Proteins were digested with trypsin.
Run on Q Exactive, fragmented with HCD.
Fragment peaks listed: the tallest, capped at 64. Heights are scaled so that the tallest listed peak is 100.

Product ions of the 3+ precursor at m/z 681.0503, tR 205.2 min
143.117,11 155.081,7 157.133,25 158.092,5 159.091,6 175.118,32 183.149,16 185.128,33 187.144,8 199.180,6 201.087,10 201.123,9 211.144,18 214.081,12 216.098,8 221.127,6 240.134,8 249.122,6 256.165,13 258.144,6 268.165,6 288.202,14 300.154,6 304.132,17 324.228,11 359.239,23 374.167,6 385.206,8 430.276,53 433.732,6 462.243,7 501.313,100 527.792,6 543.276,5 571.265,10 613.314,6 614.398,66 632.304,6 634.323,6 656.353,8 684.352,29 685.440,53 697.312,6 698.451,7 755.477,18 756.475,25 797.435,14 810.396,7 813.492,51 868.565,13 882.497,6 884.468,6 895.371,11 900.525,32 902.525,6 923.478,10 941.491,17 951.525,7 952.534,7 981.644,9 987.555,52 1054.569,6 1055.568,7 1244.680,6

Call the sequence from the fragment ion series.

The precursor ion (m/z 681.0503, charge 3+) has a neutral mass of 2040.129 Da.

y series, read from the C-terminus, beginning at water plus a proton (19.018):
y1 175.118: +156.100 = R
y2 288.202: +113.084 = L/I
y3 359.239: +71.037 = A
y4 430.276: +71.037 = A
y5 501.313: +71.037 = A
y6 614.398: +113.085 = L/I
y7 685.440: +71.042 = A
y8 756.475: +71.035 = A
y9 813.492: +57.017 = G
y10 900.525: +87.033 = S
y11 987.555: +87.030 = S
From the end of the y ladder to the whole peptide (MH+): 1053.58 = unidentified residues

The b series is read from the N-terminus and starts from a proton (1.007):
b2 185.128: +184.121 = a mass that would fit A + L/I
b3 256.165: +71.037 = A
b4 385.206: +129.041 = E
b6 571.265: +186.059 = a mass that would fit A + D, or E + G
b7 684.352: +113.087 = L/I
b8 797.435: +113.083 = L/I
b9 884.468: +87.033 = S
b10 941.491: +57.023 = G
b11 1054.569: +113.078 = L/I

Partial sequence: [gap 184.121]AE[gap 186.059]LLSGLSSGAALAAALR. I and L are not distinguished.

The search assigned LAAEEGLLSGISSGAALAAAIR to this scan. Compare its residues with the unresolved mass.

184.121 Da is LA, whose residues add up to 184.121.
186.059 Da is EG, whose residues add up to 186.064.
The peptide's calculated mass is 2040.122 Da.

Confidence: 99%
Assignments:
501.31 → y_5+
614.40 → y_6+
430.28 → y_4+
685.44 → y_7+
987.56 → y_11+
813.49 → y_9+
185.13 → b_2+
900.53 → y_10+
175.12 → y_1+
684.35 → b_7+
756.48 → y_8+
157.13 → a_2+
359.24 → y_3+
941.49 → b_10+
797.44 → b_8+
288.20 → y_2+
256.17 → b_3+
571.27 → b_6+
923.48 → b_10-H2O+
201.09 → int. AE
201.12 → int. LS
216.10 → int. SGA
240.13 → int. LSG-H2O
385.21 → b_4+
1055.57 → b_11+ iso1
258.14 → int. LSG
1054.57 → b_11+
884.47 → b_9+
300.15 → int. EGL
543.28 → a_6+
158.09 → y_1-NH3+